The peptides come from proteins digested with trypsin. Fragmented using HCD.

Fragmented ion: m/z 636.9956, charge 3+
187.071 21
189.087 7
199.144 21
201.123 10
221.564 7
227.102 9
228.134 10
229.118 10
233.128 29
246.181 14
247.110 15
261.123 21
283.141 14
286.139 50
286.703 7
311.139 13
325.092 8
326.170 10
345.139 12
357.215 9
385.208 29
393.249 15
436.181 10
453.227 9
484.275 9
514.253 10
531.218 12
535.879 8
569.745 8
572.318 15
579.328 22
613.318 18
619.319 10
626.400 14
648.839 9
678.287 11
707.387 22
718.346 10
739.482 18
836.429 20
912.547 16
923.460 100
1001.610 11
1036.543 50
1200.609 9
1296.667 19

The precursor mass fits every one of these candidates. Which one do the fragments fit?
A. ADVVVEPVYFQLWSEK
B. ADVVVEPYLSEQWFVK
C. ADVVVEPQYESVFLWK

The answer is B.

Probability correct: 99%
Matched peaks: 246.181 is y2+ +VK; 393.249 is y3+ +F; 579.328 is y4+ +W; 707.387 is y5+ +Q; 836.429 is y6+ +E; 923.460 is y7+ +S; 1036.543 is y8+ +L; 1296.667 is y10+ +PY; 648.839 is y10++; 187.071 is b2+ +AD; 286.139 is b3+ +V; 385.208 is b4+ +V; 484.275 is b5+ +V; 613.318 is b6+ +E; 453.227 is y7-H2O++; 357.215 is a4+; 199.144 is int VV; 201.123 is int LS; 227.102 is int EP; 229.118 is int VE; 233.128 is int PY-CO; 261.123 is int PY; 326.170 is int VEP; 345.139 is int SEQ; 531.218 is int SEQW